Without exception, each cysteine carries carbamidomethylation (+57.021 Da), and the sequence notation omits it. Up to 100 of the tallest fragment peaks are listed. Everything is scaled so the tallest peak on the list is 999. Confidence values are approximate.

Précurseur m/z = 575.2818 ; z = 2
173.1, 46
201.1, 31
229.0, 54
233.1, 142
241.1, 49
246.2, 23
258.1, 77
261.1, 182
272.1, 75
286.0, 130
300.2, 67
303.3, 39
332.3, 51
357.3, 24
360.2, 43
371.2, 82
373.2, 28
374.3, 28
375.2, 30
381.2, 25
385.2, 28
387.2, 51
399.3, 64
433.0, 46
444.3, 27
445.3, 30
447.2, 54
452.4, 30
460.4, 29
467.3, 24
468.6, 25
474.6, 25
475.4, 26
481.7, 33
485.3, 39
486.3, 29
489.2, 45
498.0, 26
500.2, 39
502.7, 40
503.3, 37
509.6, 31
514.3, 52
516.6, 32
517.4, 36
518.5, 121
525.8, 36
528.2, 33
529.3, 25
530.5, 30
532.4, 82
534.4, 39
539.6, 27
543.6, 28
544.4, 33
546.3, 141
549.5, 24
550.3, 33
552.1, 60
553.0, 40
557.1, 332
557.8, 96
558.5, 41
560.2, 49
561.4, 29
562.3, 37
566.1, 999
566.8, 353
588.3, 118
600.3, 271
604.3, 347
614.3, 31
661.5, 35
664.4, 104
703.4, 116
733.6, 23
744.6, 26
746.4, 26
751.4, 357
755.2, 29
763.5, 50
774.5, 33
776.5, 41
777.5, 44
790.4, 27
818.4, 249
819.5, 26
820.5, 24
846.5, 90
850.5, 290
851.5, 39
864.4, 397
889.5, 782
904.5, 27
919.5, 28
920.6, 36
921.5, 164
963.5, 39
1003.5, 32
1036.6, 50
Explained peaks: 566.1 prec-H2O²⁺, 889.5 y8, 604.3 y5, 818.4 y7, 261.1 b2, 233.1 a2, 546.3 b5, 703.4 y6, 447.2 b4, 332.3 b3, 1036.6 y9, 360.2 y3, 904.5 b8, 790.4 b7, 819.5 y7 M+1, 246.2 y2
Likeliest peptide: IFADVDENAR - 99%
Molecular formula: C49H76N14O18
Monoisotopic mass: 1148.5462 Da
Precursor error: +2.5 ppm
Matched intensity: 37%
Bond coverage: 7 of 9
Measured neutral mass: 1148.549 Da
Termini: one end was not made by the enzyme

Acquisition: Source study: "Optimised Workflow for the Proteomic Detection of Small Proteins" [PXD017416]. Species of origin: Bacillus subtilis subsp. subtilis str. 168. Conditions of this sample: strain: 168 trp+; material: cells; extract: trypsin digest; method: LTQ Orbitrap Elite, CID. The proteins were cleaved with trypsin. Method used for fragmentation: CID. MS2 resolution: low (0.5 m/z tolerance).